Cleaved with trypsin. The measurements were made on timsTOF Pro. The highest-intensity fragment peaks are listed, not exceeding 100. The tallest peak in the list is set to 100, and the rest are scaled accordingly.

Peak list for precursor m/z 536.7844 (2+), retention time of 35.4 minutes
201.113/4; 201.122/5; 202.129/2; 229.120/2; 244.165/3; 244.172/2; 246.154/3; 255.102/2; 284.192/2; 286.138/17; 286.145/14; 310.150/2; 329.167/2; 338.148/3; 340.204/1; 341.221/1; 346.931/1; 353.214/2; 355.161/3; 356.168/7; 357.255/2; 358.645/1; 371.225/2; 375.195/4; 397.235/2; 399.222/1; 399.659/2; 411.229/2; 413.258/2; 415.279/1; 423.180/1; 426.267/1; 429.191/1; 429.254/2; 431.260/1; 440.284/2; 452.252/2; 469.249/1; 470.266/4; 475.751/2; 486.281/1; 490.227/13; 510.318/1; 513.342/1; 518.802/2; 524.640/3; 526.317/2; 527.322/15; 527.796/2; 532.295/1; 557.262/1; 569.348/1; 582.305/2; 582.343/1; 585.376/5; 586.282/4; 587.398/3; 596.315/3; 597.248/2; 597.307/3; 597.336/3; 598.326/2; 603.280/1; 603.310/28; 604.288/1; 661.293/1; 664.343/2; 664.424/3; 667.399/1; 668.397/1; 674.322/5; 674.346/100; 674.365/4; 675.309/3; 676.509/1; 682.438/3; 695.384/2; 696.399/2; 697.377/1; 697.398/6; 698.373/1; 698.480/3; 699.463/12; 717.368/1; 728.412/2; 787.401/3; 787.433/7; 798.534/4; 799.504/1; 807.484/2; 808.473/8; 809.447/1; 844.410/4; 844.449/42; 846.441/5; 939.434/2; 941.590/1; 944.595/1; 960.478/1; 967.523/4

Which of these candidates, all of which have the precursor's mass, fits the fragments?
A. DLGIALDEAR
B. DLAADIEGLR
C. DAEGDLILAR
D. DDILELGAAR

A, that is, DLGIALDEAR.

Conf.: 99%
Fragment assignments:
ion	m/z
y6	674.35
y8	844.45
y5	603.31
b3	286.14
y4	490.23
y7	787.43
a2	201.12
y5-NH3	586.28
b5	470.27
y3	375.20
y2	246.15
b5-H2O	452.25
b2	229.12
y6-NH3²⁺	329.17
b7	698.37
b4	399.22